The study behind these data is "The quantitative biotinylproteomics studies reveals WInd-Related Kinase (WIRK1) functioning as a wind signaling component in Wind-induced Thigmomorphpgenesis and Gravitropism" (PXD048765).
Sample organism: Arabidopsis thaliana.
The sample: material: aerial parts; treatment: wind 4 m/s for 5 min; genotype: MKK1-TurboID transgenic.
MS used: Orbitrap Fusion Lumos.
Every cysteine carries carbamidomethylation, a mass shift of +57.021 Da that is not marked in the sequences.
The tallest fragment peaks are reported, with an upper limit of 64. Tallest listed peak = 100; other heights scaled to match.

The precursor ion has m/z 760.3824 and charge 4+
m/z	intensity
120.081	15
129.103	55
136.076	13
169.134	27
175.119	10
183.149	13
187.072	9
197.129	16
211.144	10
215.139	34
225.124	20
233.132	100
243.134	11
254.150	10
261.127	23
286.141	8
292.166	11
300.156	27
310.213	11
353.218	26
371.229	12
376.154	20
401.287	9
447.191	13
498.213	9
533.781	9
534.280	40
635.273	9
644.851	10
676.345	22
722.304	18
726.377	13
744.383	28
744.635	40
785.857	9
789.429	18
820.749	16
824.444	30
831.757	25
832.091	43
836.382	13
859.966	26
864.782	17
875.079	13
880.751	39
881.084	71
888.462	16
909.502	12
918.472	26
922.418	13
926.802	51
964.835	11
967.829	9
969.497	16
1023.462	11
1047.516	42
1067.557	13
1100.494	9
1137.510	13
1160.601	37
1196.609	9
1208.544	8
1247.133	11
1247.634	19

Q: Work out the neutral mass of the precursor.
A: 3037.500 Da [(m/z − 1.00728) × 4].

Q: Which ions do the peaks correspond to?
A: y1 +R at 175.119, y3 +LL at 401.287, y5 +CD at 676.345, y6 +I at 789.429, y7 +E at 918.472, y8 +E at 1047.516, y9 +L at 1160.601, y10++ +K at 644.851, y11++ +Y at 726.377, y13++ +PV at 824.444, y14++ +A at 859.966, y15++ +V at 909.502, y20++ at 1196.609, y21++ +T at 1247.133, y21+++ at 831.757, y22+++ +V at 864.782, y23+++ +A at 888.462, y24+++ +D at 926.802, b2 +M[+15.9949]I at 261.127, b3 +D at 376.154, b4 +A at 447.191, b2-CH4SO at 197.129, a2 at 233.132, p-CH4SO++++ at 744.383, int DA at 187.072, int LE-CO at 215.139, int LE-H2O at 225.124, int LE at 243.134, int DAV at 286.141, int YK at 292.166, int IDA at 300.156, int KLE-H2O at 353.218, int KLE at 371.229, immonium Y at 136.076, p-CH4SO++++ isotope at 744.635, y21+++ isotope at 832.091, y21++ isotope at 1247.634

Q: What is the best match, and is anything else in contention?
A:
1. M[+15.9949]IDAVTSDEDKVAPVYKLEEICDLLR [secure]

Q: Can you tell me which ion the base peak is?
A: Identity of m/z 233.132: a2 - the first 2 residues (MI), charge 1+, minus CO.

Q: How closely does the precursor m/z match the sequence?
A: The error is +0.6 ppm relative to the theoretical m/z of 760.3820.

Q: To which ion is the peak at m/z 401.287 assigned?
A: m/z: 401.287 | Ion: y3 | Description: the last 3 residues (LLR), charge 1+